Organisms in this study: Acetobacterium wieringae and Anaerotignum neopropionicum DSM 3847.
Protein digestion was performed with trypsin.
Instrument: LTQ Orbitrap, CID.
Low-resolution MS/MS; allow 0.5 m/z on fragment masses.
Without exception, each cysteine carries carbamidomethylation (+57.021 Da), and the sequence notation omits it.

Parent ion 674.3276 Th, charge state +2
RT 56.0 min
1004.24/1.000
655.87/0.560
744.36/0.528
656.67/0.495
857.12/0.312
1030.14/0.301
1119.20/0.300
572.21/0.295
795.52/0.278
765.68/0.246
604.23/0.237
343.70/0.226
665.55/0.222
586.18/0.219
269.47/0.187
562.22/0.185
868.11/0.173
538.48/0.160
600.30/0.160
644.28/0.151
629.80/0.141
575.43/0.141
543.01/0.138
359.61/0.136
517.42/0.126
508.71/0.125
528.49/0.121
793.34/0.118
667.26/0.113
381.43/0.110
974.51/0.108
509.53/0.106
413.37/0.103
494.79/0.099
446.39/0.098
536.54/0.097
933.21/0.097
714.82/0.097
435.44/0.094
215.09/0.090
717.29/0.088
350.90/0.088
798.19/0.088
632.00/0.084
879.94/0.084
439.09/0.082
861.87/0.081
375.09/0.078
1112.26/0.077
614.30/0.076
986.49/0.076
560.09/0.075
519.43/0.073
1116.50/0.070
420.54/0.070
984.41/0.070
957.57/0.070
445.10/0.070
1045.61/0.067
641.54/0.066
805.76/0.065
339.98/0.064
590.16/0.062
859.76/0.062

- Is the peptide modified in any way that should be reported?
  Nope.

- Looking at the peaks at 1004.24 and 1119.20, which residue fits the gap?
  The spacing of 114.96 matches aspartate (D), whose residue mass is 115.03.

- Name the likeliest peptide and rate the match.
  - GMEPTDLLFDPL (prob. 98%)

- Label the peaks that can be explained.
  y3 at 343.70, y5 at 604.23, y6 at 717.29, b7 at 744.36, b8 at 857.12, y8 at 933.21, b9 at 1004.24, y9 at 1030.14, b10 at 1119.20

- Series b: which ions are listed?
  b7, b8, b9 and b10.

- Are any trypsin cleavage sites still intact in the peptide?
  Zero.

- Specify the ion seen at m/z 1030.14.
  The peak at m/z 1030.14 is y9: the last 9 residues (PTDLLFDPL), charge 1+.

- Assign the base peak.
  m/z 1004.24, ion b9, the first 9 residues (GMEPTDLLF), charge 1+.